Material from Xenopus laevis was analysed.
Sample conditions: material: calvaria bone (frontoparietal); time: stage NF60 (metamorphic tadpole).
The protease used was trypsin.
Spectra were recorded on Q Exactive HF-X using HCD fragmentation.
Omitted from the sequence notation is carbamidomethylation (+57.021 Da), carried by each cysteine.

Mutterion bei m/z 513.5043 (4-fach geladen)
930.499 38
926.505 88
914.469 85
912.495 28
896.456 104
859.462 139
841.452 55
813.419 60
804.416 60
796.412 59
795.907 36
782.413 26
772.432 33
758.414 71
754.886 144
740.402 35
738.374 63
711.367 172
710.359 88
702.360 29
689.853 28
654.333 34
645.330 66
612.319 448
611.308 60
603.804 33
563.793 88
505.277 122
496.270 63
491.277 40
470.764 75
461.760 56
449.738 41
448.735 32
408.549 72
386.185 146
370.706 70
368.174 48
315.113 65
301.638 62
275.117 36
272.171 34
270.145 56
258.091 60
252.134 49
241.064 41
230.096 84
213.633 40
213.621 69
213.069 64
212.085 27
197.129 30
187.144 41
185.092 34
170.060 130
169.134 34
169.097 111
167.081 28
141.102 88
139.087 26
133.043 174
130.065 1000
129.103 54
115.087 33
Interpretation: CPWVSPTPVENCPVRPR (very strong)
Modified residues: only the fixed ones
Molecular formula: C89H139N27O25S2
Theoretical neutral mass: 2049.9877 Da
Intensity explained: 29%
Bond coverage: 8 of 16
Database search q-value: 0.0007
Neutral mass: 2049.988 Da
Peak annotations: y2+ at 272.171; y7++ at 449.738; y9++ at 563.793; y10++ at 612.319; y10+++ at 408.549; y12++ at 711.367; y13++ at 754.886; y14++ at 804.416; b2+ at 258.091; y10-NH3++ at 603.804; y11-NH3++ at 654.333; y12-H2O++ at 702.360; y14-NH3++ at 795.907; a1+ at 133.043; a2+ at 230.096; y14-NH3++ iso1 at 796.412